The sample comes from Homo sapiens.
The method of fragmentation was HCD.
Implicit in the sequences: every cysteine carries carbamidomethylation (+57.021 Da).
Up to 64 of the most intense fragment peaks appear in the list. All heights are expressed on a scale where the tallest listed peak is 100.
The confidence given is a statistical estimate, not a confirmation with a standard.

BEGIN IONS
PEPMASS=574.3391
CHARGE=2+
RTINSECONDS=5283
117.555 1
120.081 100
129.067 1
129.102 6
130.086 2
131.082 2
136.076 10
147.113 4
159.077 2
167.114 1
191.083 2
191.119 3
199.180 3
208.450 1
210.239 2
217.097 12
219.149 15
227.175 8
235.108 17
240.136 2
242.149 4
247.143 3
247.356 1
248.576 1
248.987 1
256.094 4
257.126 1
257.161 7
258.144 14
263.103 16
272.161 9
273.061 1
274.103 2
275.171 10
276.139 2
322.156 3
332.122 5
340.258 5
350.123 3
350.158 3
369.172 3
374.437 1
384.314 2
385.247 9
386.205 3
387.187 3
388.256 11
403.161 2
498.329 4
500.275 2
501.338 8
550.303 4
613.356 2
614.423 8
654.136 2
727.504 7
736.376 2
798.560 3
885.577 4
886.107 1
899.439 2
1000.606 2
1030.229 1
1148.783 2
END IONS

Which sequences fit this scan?
FDSALLLLQK
Confidence in the match: 99%
Alternative assignments: none close

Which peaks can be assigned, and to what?
120.081  immonium F
129.102  y1-H2O
130.086  y1-NH3
131.082  internal-SA-CO
147.113  y1
159.077  internal-SA
199.180  internal-LL-CO
227.175  internal-LL
235.108  a2
242.149  internal-LQ
256.094  internal-DSA-H2O
257.161  y2-H2O
258.144  y2-NH3
263.103  b2
272.161  internal-SAL
274.103  internal-DSA
275.171  y2
332.122  b3-H2O
340.258  internal-LLL
385.247  internal-SALL
387.187  internal-DSAL
388.256  y3
403.161  b4-H2O
501.338  y4
614.423  y5
727.504  y6
885.577  y8
1000.606  y9

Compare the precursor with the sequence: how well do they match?
The m/z calculates to 574.3397, so the error is -1.1 ppm.